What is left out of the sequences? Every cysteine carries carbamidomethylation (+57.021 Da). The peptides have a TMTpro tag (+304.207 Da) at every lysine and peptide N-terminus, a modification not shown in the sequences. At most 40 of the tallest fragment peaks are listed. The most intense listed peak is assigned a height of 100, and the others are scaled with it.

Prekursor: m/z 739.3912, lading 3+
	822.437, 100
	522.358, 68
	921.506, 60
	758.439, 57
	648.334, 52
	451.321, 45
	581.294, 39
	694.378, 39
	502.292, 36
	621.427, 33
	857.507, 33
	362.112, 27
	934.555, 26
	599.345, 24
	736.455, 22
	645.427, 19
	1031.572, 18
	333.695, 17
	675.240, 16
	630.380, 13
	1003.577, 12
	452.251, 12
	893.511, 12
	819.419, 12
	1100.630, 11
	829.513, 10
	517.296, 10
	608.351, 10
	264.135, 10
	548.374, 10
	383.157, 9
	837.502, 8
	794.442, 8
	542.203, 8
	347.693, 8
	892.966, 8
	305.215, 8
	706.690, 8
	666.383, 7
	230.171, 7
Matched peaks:
451.32: y1 +K
522.36: y2 +A
621.43: y3 +V
736.46: y4 +D
837.50: y5 +T
934.56: y6 +P
648.33: y9++ +PPS[Phospho]
452.25: b1 +M[Oxidation]
581.29: b2 +E
694.38: b3 +I
822.44: b4 +Q
921.51: b5 +V
1003.58: y7-H3PO4
502.29: y7-H3PO4++
1100.63: y8-H3PO4
599.35: y9-H3PO4++
517.30: b2-CH4SO
630.38: b3-CH4SO
758.44: b4-CH4SO
857.51: b5-CH4SO
666.38: a3
794.44: a4
893.51: a5
362.11: internal PPS[Phospho]
675.24: internal PPS[Phospho]PTD
305.22: tag ion
Ranking:
  M[Oxidation]EIQVPPS[Phospho]PTDVAK, 99%
Modified residues: oxidation on M1 and phosphorylation on S8; Monoisotopic mass: 2215.1457 Da; Bond coverage: 11 of 13; Protein match: Rho GTPase-activating protein 21 (Arhgap21, Q6DFV3); Species: Mus musculus; Observed mass: 2215.152 Da; Order not shown by the fragments: P6-S8

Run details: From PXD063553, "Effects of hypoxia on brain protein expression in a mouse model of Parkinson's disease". Sample origin: Mus musculus. Experimental condition: strain: C57BL/6J; material: substantia nigra; extract: phosphopeptide enrichment (Fe-NTA); method: TMTpro multiplex, Orbitrap LC-MS/MS; mixed conditions: alpha-synuclein monomer or preformed fibril injection, normoxia (21% oxygen) or hypoxia (11% oxygen). The proteins had been digested by trypsin. These are HCD spectra.